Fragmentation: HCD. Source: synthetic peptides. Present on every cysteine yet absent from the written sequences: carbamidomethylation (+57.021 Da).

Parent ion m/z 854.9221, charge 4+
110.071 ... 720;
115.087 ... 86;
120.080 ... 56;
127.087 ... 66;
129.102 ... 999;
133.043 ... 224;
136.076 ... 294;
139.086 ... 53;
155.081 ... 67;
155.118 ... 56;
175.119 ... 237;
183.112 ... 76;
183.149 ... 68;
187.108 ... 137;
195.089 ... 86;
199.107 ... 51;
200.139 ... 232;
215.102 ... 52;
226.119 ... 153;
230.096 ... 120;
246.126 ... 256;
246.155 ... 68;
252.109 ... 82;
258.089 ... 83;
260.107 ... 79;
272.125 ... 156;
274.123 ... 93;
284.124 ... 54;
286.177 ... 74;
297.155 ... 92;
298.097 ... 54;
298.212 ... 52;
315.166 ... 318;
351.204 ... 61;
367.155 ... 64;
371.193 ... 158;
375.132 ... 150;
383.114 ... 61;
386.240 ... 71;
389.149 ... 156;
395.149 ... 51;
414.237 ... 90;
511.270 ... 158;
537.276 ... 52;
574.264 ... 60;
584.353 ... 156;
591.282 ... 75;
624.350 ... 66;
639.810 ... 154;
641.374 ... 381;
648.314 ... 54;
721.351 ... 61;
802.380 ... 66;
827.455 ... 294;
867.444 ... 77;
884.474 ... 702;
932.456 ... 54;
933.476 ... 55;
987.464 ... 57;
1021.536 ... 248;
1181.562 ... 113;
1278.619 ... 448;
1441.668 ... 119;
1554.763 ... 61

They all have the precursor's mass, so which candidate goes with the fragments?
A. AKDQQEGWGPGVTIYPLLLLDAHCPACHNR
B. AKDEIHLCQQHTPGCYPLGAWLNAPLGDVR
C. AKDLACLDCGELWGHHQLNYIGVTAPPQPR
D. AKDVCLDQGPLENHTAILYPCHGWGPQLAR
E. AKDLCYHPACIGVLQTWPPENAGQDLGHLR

Select D (AKDVCLDQGPLENHTAILYPCHGWGPQLAR).

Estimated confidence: 99%
Peak identities: {"imm. H": 110.071, "GP-CO internal": 127.087, "imm. C(cam)": 133.043, "imm. Y": 136.076, "GP internal": 155.081, "y1": 175.119, "b2-NH3": 183.112, "DV-CO internal": 187.108, "HG internal": 195.089, "b4-NH3²⁺": 199.107, "b2": 200.139, "DV internal": 215.102, "PQ internal": 226.119, "PC-CO internal": 230.096, "CL-CO internal": 246.126, "y2": 246.155, "NH internal": 252.109, "PC internal": 258.089, "VC internal": 260.107, "CL internal": 274.123, "TAI internal": 286.177, "b3-H2O": 297.155, "CH internal": 298.097, "AIL internal": 298.212, "b3": 315.166, "DVC internal": 375.132, "a4": 386.240, "CLD internal": 389.149, "PCH internal": 395.149, "b4": 414.237, "y9²⁺": 511.270, "b5": 574.264, "y5": 584.353, "y10²⁺": 591.282, "y6-NH3": 624.350, "y11²⁺": 639.810, "y6": 641.374, "y12²⁺": 721.351, "b7": 802.380, "y7": 827.455, "y8-NH3": 867.444, "y8": 884.474, "b9": 987.464, "y9": 1021.536, "y10": 1181.562, "y11": 1278.619, "y12": 1441.668, "y13": 1554.763}